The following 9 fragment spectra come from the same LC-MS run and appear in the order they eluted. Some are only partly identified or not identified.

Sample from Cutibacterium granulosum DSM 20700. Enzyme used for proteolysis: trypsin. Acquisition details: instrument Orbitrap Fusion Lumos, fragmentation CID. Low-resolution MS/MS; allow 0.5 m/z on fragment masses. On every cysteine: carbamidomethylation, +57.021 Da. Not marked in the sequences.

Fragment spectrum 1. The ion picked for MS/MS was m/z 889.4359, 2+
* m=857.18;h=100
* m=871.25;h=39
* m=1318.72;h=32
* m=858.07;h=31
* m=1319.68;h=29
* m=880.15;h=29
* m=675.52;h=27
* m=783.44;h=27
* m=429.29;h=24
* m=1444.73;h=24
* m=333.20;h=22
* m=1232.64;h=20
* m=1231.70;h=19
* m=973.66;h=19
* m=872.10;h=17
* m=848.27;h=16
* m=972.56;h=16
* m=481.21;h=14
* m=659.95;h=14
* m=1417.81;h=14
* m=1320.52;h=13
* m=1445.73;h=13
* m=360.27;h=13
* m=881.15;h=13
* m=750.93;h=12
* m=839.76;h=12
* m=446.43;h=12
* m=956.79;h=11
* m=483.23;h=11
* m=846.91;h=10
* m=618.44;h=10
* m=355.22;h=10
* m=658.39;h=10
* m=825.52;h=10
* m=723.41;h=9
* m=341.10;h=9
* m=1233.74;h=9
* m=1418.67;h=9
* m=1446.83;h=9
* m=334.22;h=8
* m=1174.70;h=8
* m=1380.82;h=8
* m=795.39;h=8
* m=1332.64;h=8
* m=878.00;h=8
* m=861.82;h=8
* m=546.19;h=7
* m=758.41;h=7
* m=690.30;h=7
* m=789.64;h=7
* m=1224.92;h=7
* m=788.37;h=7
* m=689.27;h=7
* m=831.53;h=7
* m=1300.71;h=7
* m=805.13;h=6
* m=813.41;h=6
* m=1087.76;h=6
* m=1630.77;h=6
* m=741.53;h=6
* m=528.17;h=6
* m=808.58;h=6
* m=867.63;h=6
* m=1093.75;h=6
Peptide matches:
* VLM[+15.9949]VSGSDCHGTAISVK via the M+1 peak (prob. 99%)
Mods: oxidation on M3
Marked peaks:
333.20 → y3
446.43 → y4
618.44 → y6
675.52 → y7
972.56 → y9
1087.76 → y10
1174.70 → y11
1231.70 → y12
1318.72 → y13
659.95 → y13^2
1417.81 → y14
839.76 → y16^2
360.27 → b3
690.30 → b7
1444.73 → b14
1630.77 → b16
429.29 → y4-17
658.39 → y7-17
1300.71 → y13-18
1232.64 → a12
880.15 → p-18^2
1319.68 → y13 iso1
1418.67 → y14 iso1
1445.73 → b14 iso1

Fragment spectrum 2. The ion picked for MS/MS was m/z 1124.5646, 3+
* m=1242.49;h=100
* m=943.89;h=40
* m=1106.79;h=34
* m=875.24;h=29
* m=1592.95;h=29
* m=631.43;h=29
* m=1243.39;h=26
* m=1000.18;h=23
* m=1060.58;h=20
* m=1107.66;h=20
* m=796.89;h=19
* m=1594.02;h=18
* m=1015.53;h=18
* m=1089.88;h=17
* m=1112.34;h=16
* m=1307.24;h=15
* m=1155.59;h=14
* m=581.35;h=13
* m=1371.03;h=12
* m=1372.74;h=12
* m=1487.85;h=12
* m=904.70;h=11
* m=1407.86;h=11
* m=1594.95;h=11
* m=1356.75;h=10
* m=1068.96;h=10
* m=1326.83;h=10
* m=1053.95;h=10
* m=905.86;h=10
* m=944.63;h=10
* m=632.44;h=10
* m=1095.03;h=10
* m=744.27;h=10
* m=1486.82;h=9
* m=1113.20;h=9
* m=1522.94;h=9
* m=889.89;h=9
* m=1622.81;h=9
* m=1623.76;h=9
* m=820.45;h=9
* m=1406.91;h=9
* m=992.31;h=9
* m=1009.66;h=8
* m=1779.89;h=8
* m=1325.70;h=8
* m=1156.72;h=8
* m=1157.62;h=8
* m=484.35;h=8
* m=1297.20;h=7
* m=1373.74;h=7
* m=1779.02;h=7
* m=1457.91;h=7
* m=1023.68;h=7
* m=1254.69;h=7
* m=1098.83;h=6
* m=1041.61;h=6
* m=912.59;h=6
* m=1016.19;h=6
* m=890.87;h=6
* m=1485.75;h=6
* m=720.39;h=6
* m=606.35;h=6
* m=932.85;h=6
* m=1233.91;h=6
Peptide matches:
* VIDACNSQPYSHIHRPGIAVGGHCIPVYPR via the M+1 peak (prob. 98%)
Mods: only the fixed ones
Marked peaks:
631.43 → y5
904.70 → y7
1041.61 → y8
1098.83 → y9
1155.59 → y10
1254.69 → y11
1325.70 → y12
1592.95 → y15
875.24 → y16^2
943.89 → y17^2
1000.18 → y18^2
1068.96 → y19^2
1112.34 → y20^2
1242.49 → y22^2
1406.91 → y25^2
1486.82 → y26^2
1053.95 → y28^3
1372.74 → b12
1485.75 → b13
1622.81 → b14
1779.02 → b15
889.89 → b15^2
1371.03 → b25^2
1297.20 → y23-18^2
632.44 → y5 iso1
1156.72 → y10 iso1
1373.74 → b12 iso1
1594.02 → y15 iso1
1623.76 → b14 iso1
1779.89 → b15 iso1

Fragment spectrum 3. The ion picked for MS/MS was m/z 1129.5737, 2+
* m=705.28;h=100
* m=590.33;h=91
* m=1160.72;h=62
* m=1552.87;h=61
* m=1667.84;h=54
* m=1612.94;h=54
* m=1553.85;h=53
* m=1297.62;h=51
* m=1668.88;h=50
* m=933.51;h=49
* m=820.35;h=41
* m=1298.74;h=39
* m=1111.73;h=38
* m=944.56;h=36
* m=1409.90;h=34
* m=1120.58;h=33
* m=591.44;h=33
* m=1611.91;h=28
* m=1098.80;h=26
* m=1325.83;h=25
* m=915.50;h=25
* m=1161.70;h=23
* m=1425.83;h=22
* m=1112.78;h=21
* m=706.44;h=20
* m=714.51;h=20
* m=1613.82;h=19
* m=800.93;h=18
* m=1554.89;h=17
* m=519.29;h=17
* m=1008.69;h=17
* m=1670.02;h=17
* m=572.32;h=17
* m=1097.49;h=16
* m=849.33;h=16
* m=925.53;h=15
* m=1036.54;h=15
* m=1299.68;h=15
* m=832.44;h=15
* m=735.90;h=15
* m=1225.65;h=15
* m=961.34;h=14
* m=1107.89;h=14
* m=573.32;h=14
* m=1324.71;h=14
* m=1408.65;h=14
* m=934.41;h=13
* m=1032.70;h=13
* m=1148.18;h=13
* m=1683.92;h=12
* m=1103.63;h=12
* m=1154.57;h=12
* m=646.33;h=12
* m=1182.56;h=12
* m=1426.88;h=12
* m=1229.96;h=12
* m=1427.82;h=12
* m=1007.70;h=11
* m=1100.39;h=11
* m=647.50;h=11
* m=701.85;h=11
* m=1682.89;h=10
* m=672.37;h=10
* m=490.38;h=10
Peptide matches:
* LKEFGAWQHGAVIDDASGLSR via the M+1 peak (prob. 99%)
Mods: none
Marked peaks:
519.29 → y5
590.33 → y6
705.28 → y7
820.35 → y8
933.51 → y9
1032.70 → y10
1103.63 → y11
1160.72 → y12
1297.62 → y13
1425.83 → y14
1611.91 → y15
1682.89 → y16
1008.69 → y19^2
646.33 → b6
832.44 → b7
1097.49 → b9
1154.57 → b10
1225.65 → b11
1324.71 → b12
1552.87 → b14
1667.84 → b15
915.50 → y9-18
1408.65 → y14-17
490.38 → a4
591.44 → y6 iso1
706.44 → y7 iso1
934.41 → y9 iso1
1161.70 → y12 iso1
1298.74 → y13 iso1
1426.88 → y14 iso1
1553.85 → b14 iso1
1668.88 → b15 iso1
1683.92 → y16 iso1

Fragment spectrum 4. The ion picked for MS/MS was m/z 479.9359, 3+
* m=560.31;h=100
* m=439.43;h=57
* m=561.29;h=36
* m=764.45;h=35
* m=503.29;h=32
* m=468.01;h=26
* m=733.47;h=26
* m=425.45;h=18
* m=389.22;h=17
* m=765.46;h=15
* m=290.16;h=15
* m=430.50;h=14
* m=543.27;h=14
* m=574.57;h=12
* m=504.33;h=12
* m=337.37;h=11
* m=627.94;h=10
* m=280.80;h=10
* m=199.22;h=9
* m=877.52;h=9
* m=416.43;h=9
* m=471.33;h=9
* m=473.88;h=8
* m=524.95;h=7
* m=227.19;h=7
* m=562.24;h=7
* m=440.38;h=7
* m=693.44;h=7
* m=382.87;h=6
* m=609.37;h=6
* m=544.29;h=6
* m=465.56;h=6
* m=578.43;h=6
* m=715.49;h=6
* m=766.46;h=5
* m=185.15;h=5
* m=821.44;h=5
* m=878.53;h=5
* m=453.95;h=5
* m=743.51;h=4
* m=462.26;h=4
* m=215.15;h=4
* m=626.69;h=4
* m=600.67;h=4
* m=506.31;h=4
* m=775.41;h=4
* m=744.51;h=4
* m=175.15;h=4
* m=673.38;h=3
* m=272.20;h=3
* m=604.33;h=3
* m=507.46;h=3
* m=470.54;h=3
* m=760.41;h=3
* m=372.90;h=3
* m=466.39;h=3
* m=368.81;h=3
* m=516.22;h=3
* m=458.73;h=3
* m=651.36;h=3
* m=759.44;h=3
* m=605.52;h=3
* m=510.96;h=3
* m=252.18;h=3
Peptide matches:
* LTHILDALGNVDR via the M+1 peak (prob. 99%)
Mods: none
Marked peaks:
175.15 → y1
290.16 → y2
389.22 → y3
503.29 → y4
560.31 → y5
673.38 → y6
337.37 → y6^2
372.90 → y7^2
215.15 → b2
578.43 → b5
693.44 → b6
764.45 → b7
382.87 → b7^2
877.52 → b8
439.43 → b8^2
468.01 → b9^2
524.95 → b10^2
574.57 → b11^2
280.80 → y5^2 or b5-18^2
430.50 → y8^2 or b8-18^2
543.27 → y10^2 or y5-17
504.33 → y4 iso1
561.29 → y5 iso1
765.46 → b7 iso1
878.53 → b8 iso1

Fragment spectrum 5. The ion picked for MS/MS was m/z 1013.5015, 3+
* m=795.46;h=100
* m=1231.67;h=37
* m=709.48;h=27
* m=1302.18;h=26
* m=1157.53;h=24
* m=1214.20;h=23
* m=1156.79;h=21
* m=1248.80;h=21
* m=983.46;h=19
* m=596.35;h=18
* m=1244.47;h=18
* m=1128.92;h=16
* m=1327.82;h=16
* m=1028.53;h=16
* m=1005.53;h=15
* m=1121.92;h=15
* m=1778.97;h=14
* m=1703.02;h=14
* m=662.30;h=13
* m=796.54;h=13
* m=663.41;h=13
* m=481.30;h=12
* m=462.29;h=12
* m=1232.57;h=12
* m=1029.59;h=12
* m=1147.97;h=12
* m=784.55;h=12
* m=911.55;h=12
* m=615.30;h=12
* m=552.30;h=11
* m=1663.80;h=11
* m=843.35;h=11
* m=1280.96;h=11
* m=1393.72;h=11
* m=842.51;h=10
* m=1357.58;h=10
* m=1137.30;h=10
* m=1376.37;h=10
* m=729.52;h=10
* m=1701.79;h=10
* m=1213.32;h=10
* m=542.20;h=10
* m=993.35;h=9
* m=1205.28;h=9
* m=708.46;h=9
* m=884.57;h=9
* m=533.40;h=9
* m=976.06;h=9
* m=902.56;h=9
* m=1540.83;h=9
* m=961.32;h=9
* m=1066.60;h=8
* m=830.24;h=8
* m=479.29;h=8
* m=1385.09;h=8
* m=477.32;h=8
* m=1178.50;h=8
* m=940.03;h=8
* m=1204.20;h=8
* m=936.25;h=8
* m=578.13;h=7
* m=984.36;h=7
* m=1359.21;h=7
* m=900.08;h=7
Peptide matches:
* GQHLDMLTPHEREDVLHWLHDNSTR via the M+2 peak (prob. 85%)
* other (prob. 15%)
Mods: none
Marked peaks:
477.32 → y4
729.52 → y6
842.51 → y7
1028.53 → y8
1121.92 → y18^2
1178.50 → y19^2
1357.58 → y22^2
795.46 → b7
993.35 → b9
708.46 → b12^2
830.24 → b14^2
936.25 → b16^2
1280.96 → b21^2
1214.20 → b20-18^2
1231.67 → a11
796.54 → b7 iso1
1029.59 → y8 iso1

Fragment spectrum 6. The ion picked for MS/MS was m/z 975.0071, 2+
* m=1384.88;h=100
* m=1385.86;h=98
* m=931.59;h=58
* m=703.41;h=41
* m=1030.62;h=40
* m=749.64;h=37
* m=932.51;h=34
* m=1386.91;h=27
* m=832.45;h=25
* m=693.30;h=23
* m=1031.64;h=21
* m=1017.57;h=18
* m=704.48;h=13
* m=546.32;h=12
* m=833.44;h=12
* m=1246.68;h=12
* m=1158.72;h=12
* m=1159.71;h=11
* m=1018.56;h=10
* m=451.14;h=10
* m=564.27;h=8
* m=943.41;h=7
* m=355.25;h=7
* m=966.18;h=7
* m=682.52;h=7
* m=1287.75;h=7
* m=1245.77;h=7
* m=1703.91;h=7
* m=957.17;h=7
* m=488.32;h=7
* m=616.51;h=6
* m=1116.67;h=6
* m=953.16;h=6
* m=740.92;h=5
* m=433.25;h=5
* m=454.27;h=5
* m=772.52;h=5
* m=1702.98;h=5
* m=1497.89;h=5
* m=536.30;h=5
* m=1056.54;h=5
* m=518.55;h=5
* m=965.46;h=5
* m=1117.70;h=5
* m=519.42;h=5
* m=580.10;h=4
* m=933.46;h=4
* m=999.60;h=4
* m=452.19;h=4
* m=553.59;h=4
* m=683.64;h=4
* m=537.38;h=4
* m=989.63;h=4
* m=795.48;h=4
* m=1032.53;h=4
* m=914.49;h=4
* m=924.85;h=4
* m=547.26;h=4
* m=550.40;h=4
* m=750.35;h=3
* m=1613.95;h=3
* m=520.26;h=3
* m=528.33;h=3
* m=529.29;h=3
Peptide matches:
* TSFDLPEKVVESQIEAR via the M+1 peak (prob. 99%)
Mods: none
Marked peaks:
488.32 → y4
616.51 → y5
703.41 → y6
832.45 → y7
931.59 → y8
1030.62 → y9
1158.72 → y10
580.10 → y10^2
1287.75 → y11
1384.88 → y12
693.30 → y12^2
1497.89 → y13
749.64 → y13^2
451.14 → b4
564.27 → b5
1017.57 → b9
1116.67 → b10
1245.77 → b11
1702.98 → b15
914.49 → y8-17
433.25 → b4-18
546.32 → b5-18
772.52 → b7-18
999.60 → b9-18
536.30 → a5
989.63 → a9
704.48 → y6 iso1
833.44 → y7 iso1
932.51 → y8 iso1
1018.56 → b9 iso1
1031.64 → y9 iso1
1117.70 → b10 iso1
1385.86 → y12 iso1

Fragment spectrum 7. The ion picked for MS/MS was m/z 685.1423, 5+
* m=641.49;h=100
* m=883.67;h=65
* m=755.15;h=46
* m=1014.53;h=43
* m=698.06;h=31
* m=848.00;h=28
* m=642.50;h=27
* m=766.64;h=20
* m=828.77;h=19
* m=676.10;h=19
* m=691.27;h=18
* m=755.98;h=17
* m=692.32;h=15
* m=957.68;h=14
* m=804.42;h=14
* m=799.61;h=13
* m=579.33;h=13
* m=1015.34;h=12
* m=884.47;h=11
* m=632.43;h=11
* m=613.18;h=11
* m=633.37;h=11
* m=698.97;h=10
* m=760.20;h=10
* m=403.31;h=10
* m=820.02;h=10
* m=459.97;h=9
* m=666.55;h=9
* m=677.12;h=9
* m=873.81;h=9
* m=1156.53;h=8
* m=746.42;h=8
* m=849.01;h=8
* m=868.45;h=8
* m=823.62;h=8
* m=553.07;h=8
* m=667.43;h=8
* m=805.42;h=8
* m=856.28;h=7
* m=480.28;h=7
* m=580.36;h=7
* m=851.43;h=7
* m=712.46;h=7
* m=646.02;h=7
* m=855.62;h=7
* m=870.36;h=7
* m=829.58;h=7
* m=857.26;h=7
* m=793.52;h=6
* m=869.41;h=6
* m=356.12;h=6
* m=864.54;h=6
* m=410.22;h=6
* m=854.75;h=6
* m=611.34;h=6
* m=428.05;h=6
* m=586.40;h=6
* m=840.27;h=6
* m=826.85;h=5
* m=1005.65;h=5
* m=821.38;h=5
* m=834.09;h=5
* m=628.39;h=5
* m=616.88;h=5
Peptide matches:
* DKGDFGAINQLEKDYAFN[+0.9840]LGGHINHSVFWK (prob. 60%)
* DKGDFGAINQLEKDYAFNLGGHINHSVFWK via the M+1 peak (prob. 20%)
* other (prob. 20%)
The extra dalton could be deamidation or an isotope peak.
Marked peaks (first sequence):
480.28 → y3
579.33 → y4
666.55 → y5
641.49 → y11^2
698.06 → y12^2
864.54 → y15^2
755.15 → y19^3
691.27 → b7
804.42 → b8
459.97 → b9^2
766.64 → b14^2
848.00 → b15^2
883.67 → b16^2
1014.53 → b18^2
873.81 → y22^3 or b24^3
805.42 → b8 iso1

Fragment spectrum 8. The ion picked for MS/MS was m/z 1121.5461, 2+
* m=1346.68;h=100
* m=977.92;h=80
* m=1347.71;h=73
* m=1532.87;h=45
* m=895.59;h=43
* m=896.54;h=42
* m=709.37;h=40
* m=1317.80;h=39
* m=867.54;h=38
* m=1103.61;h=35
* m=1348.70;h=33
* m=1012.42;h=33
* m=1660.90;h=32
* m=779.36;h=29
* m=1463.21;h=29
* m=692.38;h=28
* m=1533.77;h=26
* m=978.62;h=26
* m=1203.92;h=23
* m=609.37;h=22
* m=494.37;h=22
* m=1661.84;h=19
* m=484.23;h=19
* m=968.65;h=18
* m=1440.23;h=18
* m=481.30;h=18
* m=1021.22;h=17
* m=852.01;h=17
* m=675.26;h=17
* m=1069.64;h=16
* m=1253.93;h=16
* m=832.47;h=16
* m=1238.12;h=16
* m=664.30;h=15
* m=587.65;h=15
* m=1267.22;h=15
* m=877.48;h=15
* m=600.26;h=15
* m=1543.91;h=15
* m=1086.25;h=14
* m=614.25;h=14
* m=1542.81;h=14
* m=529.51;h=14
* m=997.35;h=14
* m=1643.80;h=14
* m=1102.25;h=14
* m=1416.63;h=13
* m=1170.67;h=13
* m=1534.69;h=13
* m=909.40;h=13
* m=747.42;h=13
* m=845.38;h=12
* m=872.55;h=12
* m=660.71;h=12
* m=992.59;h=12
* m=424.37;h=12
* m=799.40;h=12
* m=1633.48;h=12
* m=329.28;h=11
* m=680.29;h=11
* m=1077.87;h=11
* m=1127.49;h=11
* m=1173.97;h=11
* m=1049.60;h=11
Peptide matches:
* ISSPPVQWPCFYGIDFATR via the M+1 peak (prob. 99%)
Mods: only the fixed ones
Marked peaks:
494.37 → y4
609.37 → y5
779.36 → y7
1346.68 → y11
1532.87 → y12
1660.90 → y13
977.92 → y16^2
1021.22 → y17^2
709.37 → b7
895.59 → b8
992.59 → b9
329.28 → y3-18
1643.80 → y13-17
692.38 → b7-17
877.48 → b8-18
867.54 → a8
1347.71 → y11 iso1
1533.77 → y12 iso1
1661.84 → y13 iso1

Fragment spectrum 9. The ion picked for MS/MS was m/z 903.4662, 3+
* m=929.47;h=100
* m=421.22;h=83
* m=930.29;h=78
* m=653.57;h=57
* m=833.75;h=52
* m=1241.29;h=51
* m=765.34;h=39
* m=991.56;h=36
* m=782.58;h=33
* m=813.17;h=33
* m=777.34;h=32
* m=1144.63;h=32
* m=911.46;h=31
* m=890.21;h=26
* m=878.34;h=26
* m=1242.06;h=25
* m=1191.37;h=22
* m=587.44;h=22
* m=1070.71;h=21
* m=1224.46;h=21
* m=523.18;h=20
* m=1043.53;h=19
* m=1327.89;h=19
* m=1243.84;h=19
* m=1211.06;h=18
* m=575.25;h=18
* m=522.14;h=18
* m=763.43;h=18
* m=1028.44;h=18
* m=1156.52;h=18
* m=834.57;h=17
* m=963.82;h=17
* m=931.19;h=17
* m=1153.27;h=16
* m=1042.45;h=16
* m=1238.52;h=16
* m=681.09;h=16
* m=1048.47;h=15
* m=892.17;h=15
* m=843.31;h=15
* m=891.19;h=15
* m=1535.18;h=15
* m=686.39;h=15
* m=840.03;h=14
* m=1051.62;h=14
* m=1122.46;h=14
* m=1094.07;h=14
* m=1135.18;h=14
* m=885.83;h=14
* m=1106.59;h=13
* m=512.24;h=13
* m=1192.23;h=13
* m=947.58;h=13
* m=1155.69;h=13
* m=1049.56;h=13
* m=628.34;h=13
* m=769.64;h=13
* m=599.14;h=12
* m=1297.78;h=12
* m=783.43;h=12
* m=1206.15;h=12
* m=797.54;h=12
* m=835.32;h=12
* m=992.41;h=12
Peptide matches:
* IITSPAFTSEHILAAILFEMTMDR via the M+1 peak (prob. 90%)
Mods: none
Marked peaks:
421.22 → y3
653.57 → y5
782.58 → y6
929.47 → y7
1042.45 → y8
1155.69 → y9
765.34 → y20^3
1241.29 → y22^2
777.34 → b15^2
833.75 → b16^2
890.21 → b17^2
963.82 → b18^2
1028.44 → b19^2
1094.07 → b20^2
522.14 → y8^2 or y4
1297.78 → y11 or b12
783.43 → y6 iso1